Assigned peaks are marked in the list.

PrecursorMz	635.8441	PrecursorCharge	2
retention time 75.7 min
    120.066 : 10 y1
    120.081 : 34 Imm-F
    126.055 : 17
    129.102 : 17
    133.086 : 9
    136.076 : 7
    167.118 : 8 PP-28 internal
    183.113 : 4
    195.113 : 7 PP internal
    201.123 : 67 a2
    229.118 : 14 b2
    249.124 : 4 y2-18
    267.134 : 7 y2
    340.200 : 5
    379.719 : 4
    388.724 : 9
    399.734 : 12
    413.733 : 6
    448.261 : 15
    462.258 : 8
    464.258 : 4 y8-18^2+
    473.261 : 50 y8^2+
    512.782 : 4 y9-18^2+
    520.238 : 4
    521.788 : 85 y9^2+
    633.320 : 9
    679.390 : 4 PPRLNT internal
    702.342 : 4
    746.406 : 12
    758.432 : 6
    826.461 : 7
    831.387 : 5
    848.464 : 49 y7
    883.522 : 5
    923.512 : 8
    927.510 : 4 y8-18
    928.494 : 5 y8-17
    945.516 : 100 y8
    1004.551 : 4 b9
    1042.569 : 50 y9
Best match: DLPPPRLNTFT (confident, 99%)
Precursor mass error: +1.5 ppm
Cleavages seen: 5 of 10
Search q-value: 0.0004
Organism: Trichoplusia ni
Observed mass: 1269.674 Da
Order not shown by the fragments: D1-L2, P5-T9

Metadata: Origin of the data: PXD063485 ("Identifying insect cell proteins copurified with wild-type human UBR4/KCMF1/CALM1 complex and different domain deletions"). Sample source (organism): Trichoplusia ni. Digestion enzyme: Asp-N. MS instrument: Orbitrap Exploris 480 | fragmentation: HCD.